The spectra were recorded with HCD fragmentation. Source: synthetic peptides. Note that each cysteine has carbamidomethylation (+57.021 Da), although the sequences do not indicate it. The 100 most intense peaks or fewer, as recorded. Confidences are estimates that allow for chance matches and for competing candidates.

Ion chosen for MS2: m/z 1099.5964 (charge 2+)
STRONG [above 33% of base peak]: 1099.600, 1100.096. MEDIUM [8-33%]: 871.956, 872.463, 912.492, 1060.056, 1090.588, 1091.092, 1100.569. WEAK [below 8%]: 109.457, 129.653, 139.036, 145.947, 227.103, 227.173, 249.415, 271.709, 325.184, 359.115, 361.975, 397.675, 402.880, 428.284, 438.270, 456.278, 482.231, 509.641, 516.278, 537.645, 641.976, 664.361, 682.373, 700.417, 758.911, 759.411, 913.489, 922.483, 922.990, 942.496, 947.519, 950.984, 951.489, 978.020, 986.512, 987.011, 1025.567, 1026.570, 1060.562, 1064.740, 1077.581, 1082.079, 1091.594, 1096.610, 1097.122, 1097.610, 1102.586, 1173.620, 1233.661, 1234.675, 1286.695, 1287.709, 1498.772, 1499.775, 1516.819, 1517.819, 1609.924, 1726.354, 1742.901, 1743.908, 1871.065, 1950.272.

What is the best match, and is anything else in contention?
LLAGTPEPSVHALPDALNNLR, probability 99%

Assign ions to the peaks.
227.103 int PE, 227.173 b2, 428.284 a5, 438.270 b5-H2O, 456.278 b5, 516.278 y4, 664.361 b7-H2O, 682.373 b7, 700.417 y6, 758.911 y14++, 759.411 y14++ M+1, 871.956 y16++, 872.463 y16++ M+1, 912.492 y8, 913.489 y8 M+1, 922.483 y17++, 922.990 y17++ M+1, 942.496 y18-NH3++, 947.519 b10-H2O, 950.984 y18++, 986.512 y19++, 987.011 y19++ M+1, 1025.567 y9, 1026.570 y9 M+1, 1090.588 p-H2O++, 1091.092 p-NH3++, 1091.594 p-NH3++ M+1, 1096.610 y10, 1097.610 y10 M+1, 1099.600 p++, 1100.096 p++ M+1, 1102.586 b11, 1173.620 b12, 1233.661 y11, 1234.675 y11 M+1, 1286.695 b13, 1287.709 b13 M+1, 1498.772 b15, 1499.775 b15 M+1, 1516.819 y14, 1517.819 y14 M+1, 1742.901 y16, 1743.908 y16 M+1

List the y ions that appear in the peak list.
y4, y6, y8, y9, y10, y11, y14, y16, y17, y18 and y19.

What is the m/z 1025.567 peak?
The annotation at m/z 1025.567 is y9, which stands for the last 9 residues (LPDALNNLR), charge 1+.

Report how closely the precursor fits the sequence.
Calculated m/z: 1099.6000; error: -3.3 ppm.